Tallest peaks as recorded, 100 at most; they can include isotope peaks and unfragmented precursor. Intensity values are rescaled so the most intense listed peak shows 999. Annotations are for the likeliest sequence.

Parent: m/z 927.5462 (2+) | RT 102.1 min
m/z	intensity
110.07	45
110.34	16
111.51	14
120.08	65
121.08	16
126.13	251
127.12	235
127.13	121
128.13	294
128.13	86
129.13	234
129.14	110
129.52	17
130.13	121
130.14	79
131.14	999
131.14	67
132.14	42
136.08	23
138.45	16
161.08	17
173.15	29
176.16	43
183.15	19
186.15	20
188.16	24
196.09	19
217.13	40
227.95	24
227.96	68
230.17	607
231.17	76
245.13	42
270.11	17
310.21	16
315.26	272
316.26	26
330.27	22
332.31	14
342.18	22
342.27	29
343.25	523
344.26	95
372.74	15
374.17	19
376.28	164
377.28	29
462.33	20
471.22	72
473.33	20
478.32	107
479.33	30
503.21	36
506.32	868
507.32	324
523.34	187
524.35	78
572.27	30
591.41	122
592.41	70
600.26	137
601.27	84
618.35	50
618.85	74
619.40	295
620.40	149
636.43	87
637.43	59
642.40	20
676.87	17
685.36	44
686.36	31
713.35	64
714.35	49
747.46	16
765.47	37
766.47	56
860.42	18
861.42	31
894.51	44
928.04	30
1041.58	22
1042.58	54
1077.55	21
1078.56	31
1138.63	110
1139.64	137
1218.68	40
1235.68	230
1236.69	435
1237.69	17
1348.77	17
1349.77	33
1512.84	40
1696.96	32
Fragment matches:
120.08	Imm-F
121.08	Imm-F M+1
126.13	reporter ion
127.12	reporter ion
127.13	reporter ion
128.13	reporter ion
128.13	reporter ion
129.13	reporter ion
129.14	reporter ion
130.13	reporter ion
130.14	reporter ion
131.14	reporter ion
131.14	reporter ion
132.14	reporter ion M+1
136.08	Imm-Y
217.13	internal PF-28
230.17	whole tag
231.17	whole tag M+1
245.13	internal PF
315.26	a1
316.26	a1 M+1
342.18	internal PPF
343.25	b1
344.26	b1 M+1
374.17	internal PFE
376.28	y1
377.28	y1 M+1
471.22	internal PPFE
478.32	a2
479.33	a2 M+1
503.21	internal PFEE
506.32	b2
507.32	b2 M+1
523.34	y2
524.35	y2 M+1
591.41	a3
592.41	a3 M+1
600.26	internal PPFEE
601.27	internal PPFEE M+1
618.35	y8(2+)
618.85	y8(2+) M+1
619.40	b3
620.40	b3 M+1
636.43	y3
637.43	y3 M+1
713.35	internal PPFEEI
714.35	internal PPFEEI M+1
747.46	y4-18
765.47	y4
894.51	y5
1041.58	y6
1138.63	y7
1139.64	y7 M+1
1235.68	y8
1348.77	y9
Match: (tmt)-IYIPPFEEIFK(tmt)
Assignment confidence: firm
Other contenders: none in contention
Modifications: a TMT 6/10/11-plex tag on the N-terminus and a TMT 6/10/11-plex tag on K11
Molecular formula: C87[13C]8H142N14[15N]2O21
Theoretical neutral mass: 1853.0745 Da
Mass error: +1.8 ppm
Explained intensity: 85%
From protein: Pre-mRNA-splicing factor CWC22 homolog (ncm, Q9VJ87)
Residues: 776-786
Stretches of unproven order: none

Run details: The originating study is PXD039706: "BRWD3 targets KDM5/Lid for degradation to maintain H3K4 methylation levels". Taxon: Drosophila melanogaster. Enzyme: trypsin. Spectra were acquired by HCD fragmentation; the instrument was Orbitrap Fusion.